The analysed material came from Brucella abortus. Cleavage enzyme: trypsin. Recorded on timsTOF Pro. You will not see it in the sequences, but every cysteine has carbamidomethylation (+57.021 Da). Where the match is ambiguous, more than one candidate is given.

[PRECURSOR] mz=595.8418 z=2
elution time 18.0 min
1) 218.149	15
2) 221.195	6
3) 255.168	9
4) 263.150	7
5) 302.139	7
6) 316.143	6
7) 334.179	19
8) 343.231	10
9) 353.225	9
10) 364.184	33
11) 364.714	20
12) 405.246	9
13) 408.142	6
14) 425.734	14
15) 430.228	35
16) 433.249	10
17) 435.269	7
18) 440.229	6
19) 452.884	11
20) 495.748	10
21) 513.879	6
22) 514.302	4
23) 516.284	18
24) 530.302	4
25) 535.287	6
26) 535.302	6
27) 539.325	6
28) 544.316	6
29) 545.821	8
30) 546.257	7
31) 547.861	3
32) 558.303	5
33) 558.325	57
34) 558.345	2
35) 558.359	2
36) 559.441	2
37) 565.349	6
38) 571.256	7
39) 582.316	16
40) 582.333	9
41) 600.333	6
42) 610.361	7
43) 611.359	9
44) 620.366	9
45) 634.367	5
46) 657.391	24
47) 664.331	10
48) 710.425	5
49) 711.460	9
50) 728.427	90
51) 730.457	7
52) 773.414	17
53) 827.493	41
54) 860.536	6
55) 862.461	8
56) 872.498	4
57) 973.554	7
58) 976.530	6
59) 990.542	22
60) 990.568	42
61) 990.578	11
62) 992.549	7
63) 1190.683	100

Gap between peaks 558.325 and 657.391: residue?
It works out to 99.066, which fits valine (V) (residue mass 99.068).

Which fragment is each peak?
218.15 → y2 +AK
430.23 → y4 +PD
558.33 → y5 +K
657.39 → y6 +V
728.43 → y7 +A
364.71 → y7^2
827.49 → y8 +V
990.57 → y9 +Y
364.18 → b3 +TVY
973.55 → b9
710.43 → y7-18
405.25 → y8-18^2
516.28 → b5-18

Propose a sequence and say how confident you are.
TVYVAVKPDAK (confidence 99%)

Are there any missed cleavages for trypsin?
No.

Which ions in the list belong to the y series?
y2, y4, y5, y6, y7, y8 and y9.

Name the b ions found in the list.
b3 and b9.